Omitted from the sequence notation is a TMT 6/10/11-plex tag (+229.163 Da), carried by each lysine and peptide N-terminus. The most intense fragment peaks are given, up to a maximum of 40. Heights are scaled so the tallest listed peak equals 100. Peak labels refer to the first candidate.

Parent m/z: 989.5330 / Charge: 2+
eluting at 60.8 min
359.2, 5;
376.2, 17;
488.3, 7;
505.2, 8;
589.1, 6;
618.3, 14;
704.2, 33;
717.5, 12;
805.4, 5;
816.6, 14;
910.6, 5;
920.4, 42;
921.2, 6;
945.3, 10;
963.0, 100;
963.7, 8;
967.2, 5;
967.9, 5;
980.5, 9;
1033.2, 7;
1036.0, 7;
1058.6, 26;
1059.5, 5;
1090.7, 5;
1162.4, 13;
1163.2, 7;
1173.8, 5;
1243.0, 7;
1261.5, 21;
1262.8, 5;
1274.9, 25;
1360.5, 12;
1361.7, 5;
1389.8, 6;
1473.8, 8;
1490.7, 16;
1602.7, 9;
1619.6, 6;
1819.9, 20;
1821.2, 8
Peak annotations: [(920.4, "b6"), (704.2, "b4"), (1058.6, "y7"), (1274.9, "y9"), (1261.5, "b9"), (376.2, "y1"), (1490.7, "y11"), (618.3, "y3"), (816.6, "y5"), (1162.4, "b8"), (1360.5, "b10"), (717.5, "y4"), (945.3, "y6"), (1602.7, "b12"), (980.5, "precursor-H2O^2"), (505.2, "y2"), (1033.2, "b7"), (589.1, "b3"), (1619.6, "y12"), (1389.8, "y10"), (921.2, "b6 M+1"), (1059.5, "y7 M+1"), (1361.7, "b10 M+1"), (1173.8, "y8"), (805.4, "b5")]
Candidate peptides:
1) EETDTDLEVVLEK: 0.99
Mods: only the fixed ones; Molecular formula: C80[13C]8H146N16[15N]2O32; Calculated mass: 1977.0560 Da; Precursor error: -2.3 ppm; Matched intensity: 62%; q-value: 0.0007; Species: Homo sapiens; Residues whose order the peaks leave open: none

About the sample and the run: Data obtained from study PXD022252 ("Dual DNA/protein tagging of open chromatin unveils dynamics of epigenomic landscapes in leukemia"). Sample from Homo sapiens. Recorded for this sample: material: nuclear lysate; extract: streptavidin enrichment of biotin-tagged chromatin proteins. The proteins were cleaved with trypsin. Instrument: LTQ Orbitrap; fragmentation: CID. Fragment masses are of low resolution, good to about 0.5 m/z.